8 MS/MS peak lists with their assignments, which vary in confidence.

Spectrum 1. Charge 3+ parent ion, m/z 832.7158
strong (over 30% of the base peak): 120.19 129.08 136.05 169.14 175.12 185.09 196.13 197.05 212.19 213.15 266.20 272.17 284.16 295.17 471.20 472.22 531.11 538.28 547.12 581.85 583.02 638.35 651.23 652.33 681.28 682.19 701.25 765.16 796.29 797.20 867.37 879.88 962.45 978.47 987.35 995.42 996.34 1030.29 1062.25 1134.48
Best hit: not identified

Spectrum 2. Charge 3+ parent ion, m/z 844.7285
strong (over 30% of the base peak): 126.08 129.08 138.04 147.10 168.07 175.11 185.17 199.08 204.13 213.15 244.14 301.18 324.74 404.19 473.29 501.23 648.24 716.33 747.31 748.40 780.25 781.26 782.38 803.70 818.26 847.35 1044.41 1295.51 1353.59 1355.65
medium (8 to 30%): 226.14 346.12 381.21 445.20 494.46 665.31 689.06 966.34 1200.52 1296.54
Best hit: unknown

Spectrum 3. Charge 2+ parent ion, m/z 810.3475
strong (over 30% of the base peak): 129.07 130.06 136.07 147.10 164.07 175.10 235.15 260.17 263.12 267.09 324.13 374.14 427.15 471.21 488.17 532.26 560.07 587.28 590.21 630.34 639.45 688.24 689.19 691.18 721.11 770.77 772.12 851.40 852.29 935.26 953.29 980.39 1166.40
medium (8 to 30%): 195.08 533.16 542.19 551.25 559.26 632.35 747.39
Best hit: VYCGHEYT[+79.9663]VNNLK (prob. 98%)
Formula: C68H103N18O24PS
Intensity explained: 45%
Organism: Mus musculus
Annotated peaks:
ion	m/z
y1-H2O+	129.07
imm(Y)	136.07
y1+	147.10
a2+	235.15
y2+	260.17
b2+	263.12
y3+	374.14
y4+	488.17
b5-H2O+	542.19
b5+	560.07
y5+	587.28
y11-H3PO4++	630.34
b12-H3PO4++	688.24
b6+	689.19
b8-H3PO4+	935.26

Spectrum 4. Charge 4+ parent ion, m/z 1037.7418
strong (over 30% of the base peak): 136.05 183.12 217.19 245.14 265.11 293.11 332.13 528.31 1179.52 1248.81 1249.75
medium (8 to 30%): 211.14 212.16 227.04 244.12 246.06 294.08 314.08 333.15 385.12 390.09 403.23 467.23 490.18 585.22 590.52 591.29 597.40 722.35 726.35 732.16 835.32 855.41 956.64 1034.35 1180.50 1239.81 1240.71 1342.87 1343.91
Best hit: unassigned

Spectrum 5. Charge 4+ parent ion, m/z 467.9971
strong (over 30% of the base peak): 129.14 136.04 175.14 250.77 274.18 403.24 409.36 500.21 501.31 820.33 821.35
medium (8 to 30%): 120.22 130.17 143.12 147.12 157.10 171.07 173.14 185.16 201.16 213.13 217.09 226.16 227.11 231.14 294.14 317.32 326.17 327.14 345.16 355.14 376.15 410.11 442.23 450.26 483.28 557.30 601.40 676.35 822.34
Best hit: KFS[+79.9663]KPDLKPFTPEVR (prob. 80%); or KFSKPDLKPFT[+79.9663]PEVR (prob. 15%)
The site of the modification is ambiguous.
Organism: Mus musculus
Annotated peaks, taking the likeliest candidate:
ion	m/z
imm(F)	120.22
y1-H2O+	157.10
b3-H3PO4++	173.14
y1+	175.14
y4++	250.77
y2+	274.18
b3-H3PO4+	345.16
y3+	403.24
y4-NH3+	483.28
y4+	500.21
y4+ M+1	501.31
y5+ or y10++	601.40
b11-H2O++	676.35

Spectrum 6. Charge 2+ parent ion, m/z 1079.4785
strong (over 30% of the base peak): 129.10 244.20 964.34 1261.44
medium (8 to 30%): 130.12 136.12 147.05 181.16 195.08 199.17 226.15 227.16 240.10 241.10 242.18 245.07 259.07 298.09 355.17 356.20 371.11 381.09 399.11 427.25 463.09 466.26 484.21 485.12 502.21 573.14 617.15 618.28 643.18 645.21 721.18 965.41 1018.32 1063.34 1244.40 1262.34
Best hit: LLKEGEEPTVYS[+79.9663]DDEEPK (prob. 85%); or LLKEGEEPT[+79.9663]VYSDDEEPK (prob. 10%)
The site of the modification is ambiguous.
Formula: C90H141N20O39P
Intensity explained: 62%
Organism: Mus musculus
Annotated peaks, taking the likeliest candidate:
ion	m/z
y1-H2O+	129.10
imm(Y)	136.12
y1+	147.05
a2+	199.17
y2-H2O+	226.15
y2+	244.20
b3+	355.17
b4-H2O+	466.26
b4+	484.21
y4+	502.21
y5+	617.15
y8-H3PO4+	964.34
y8-H3PO4+ M+1	965.41
y9-H3PO4+	1063.34
y10-H2O+	1244.40
y11-H3PO4+	1261.44

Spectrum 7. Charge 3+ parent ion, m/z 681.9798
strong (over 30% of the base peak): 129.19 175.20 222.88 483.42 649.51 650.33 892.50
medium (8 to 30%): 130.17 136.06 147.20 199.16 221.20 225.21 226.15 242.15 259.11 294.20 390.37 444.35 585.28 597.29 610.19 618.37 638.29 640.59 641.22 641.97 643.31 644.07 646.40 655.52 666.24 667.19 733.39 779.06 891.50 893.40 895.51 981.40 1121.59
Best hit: RHSTS[+79.9663]DLSDATFSDIRR (prob. 35%); or RHS[+79.9663]TSDLSDATFSDIRR (prob. 35%); or RHST[+79.9663]SDLSDATFSDIRR (prob. 20%); or RHSTSDLS[+79.9663]DATFSDIRR (prob. 5%)
The site of the modification is ambiguous.
Organism: Mus musculus
Annotated peaks, taking the likeliest candidate:
ion	m/z
a1+	129.19
y1+	175.20
y3++	222.88
b2+	294.20
b7-H3PO4++	390.37
y3+	444.35
y8++	483.42
y11++	641.22
y5+	646.40
parent-H3PO4+++	649.51
b6-H3PO4+	666.24
y16-H3PO4++	895.51
b9-H3PO4+	981.40

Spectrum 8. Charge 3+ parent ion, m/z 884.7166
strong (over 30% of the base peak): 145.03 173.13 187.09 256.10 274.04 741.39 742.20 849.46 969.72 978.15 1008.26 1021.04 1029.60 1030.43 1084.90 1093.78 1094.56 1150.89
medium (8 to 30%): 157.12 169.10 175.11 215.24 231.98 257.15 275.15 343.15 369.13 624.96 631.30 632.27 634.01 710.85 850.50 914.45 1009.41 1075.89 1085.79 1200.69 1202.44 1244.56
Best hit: TAT[+79.9663]LQCQESEGYPRPHYSWYR (prob. 80%); or T[+79.9663]ATLQCQESEGYPRPHYSWYR (prob. 15%)
The site of the modification is ambiguous.
Organism: Mus musculus
Annotated peaks, taking the likeliest candidate:
ion	m/z
a2+	145.03
y1-H2O+	157.12
b2+	173.13
y1+	175.11
b3-H3PO4+	256.10
b4-H3PO4+	369.13
y9++	631.30
y11++	741.39
y13++	849.46
y15++	978.15
y7+	1008.26
y7+ M+1	1009.41
y16++	1029.60
y17++	1093.78
y9-NH3+	1244.56

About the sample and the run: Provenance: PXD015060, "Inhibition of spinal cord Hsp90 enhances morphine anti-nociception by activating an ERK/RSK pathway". Organism: Mus musculus. The data come from Orbitrap Fusion Lumos. Low-resolution MS/MS; allow 0.5 m/z on fragment masses.